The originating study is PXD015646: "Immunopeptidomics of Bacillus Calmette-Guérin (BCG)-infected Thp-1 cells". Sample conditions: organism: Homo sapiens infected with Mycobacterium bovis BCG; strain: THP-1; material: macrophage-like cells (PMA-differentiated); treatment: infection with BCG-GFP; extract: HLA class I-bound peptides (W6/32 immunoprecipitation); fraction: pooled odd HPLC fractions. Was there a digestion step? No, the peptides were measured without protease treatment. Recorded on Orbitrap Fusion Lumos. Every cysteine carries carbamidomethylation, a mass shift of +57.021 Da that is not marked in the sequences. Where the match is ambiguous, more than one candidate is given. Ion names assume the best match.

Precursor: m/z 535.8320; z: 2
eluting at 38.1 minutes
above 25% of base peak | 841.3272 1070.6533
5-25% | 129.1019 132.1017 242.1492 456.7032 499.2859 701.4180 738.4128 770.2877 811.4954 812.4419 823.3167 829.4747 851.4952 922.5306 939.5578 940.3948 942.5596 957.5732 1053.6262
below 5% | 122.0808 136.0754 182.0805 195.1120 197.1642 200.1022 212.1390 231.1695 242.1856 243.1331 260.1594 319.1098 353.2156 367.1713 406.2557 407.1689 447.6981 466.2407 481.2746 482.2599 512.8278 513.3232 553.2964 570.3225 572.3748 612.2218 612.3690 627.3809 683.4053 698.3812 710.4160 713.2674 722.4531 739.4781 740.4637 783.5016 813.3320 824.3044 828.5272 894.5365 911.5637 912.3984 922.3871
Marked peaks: 132.1017 y(1), 260.1594 y(2), 572.3748 y(5), 701.4180 y(6), 829.4747 y(7), 942.5596 y(8), 242.1856 b(2), 499.2859 b(4), 627.3809 b(5), 740.4637 b(6), 811.4954 b(7), 406.2557 b(7)++, 939.5578 b(8), 242.1492 y(2)-H2O, 243.1331 y(2)-NH3, 683.4053 y(6)-H2O, 812.4419 y(7)-NH3, 353.2156 b(3)-NH3, 481.2746 b(4)-H2O, 482.2599 b(4)-NH3, 722.4531 b(6)-H2O, 922.5306 b(8)-NH3, 783.5016 a(7), 911.5637 a(8), 1070.6533 parent
Best match: KIQEKLAQL (prob. 99%)
Formula: C48H87N13O14; Calculated mass: 1069.6495 Da; Bond coverage: 8 of 8; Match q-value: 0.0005; Protein match: Suppressor of IKBKE 1 (SIKE1, Q9BRV8); Order not fixed by the main ion series: none